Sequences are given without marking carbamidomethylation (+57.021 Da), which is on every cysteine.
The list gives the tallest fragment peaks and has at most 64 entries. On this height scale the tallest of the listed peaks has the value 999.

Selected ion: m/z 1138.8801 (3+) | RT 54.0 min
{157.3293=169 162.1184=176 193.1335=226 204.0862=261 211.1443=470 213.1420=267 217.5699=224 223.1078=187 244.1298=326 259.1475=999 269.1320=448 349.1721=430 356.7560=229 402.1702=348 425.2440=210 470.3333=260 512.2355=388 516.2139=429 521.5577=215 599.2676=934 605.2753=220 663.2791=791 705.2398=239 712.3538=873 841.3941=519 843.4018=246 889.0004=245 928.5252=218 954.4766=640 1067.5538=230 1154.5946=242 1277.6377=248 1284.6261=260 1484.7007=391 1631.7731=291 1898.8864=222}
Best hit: (+26)-LM(ox)DNFAQLWDKLHEFNSESILEISYSDK - 40%; anything else - 60%
Labelled peaks:
244.1298	y2-H2O
259.1475	a2
269.1320	b2-H2O
349.1721	y3
402.1702	b3
512.2355	y4
516.2139	b4
599.2676	y5
663.2791	b5
712.3538	y6
841.3941	y7
954.4766	y8
1067.5538	y9
1154.5946	y10
1484.7007	y13
1631.7731	y14

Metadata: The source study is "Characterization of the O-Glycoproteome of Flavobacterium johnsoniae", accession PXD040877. The sample was prepared from Flavobacterium johnsoniae UW101. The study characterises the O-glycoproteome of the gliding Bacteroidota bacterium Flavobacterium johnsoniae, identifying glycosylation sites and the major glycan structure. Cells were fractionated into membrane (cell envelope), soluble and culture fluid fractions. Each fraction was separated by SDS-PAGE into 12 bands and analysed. The sample: strain: UW101; extract: SDS-PAGE gel bands, trypsin digest. The digestion used trypsin. Data acquired on Orbitrap Fusion Lumos.